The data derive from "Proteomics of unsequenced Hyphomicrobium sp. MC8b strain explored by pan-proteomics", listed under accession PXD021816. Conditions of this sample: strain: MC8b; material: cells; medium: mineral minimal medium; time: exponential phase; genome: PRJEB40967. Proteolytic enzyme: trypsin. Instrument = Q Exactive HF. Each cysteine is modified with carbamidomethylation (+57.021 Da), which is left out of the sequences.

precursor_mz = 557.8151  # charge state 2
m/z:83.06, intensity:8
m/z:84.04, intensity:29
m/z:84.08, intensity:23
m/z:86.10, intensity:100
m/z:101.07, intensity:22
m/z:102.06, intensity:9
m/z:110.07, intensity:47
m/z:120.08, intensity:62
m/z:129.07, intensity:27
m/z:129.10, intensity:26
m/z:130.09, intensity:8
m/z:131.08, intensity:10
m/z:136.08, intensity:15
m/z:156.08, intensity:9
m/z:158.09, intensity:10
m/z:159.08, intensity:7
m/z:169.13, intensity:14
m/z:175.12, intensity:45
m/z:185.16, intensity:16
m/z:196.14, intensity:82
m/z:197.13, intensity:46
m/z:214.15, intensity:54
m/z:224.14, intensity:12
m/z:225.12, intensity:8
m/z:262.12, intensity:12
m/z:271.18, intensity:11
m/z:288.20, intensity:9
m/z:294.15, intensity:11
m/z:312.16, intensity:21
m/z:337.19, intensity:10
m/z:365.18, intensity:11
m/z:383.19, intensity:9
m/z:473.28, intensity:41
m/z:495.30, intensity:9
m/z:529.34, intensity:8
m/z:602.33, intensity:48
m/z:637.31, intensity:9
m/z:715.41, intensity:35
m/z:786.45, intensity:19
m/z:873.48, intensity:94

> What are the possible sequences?
QISALEANLR [99%]

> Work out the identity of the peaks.
y1 175.12
y2 288.20
y4 473.28
y5 602.33
y6 715.41
y7 786.45
y8 873.48
y1-NH3 158.09
y2-NH3 271.18
b2-H2O 224.14
b2-NH3 225.12
b3-NH3 312.16
b4-NH3 383.19
a1 101.07
a2 214.15
int SA-CO 131.08
int SA 159.08
E-H2O immonium 84.04
L/I immonium 86.10
E immonium 102.06

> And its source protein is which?
DNA-binding transcriptional regulator, LysR family (SAMN04488557_3368, A0A1I7NT43, Hyphomicrobium facile), residues 35 to 44.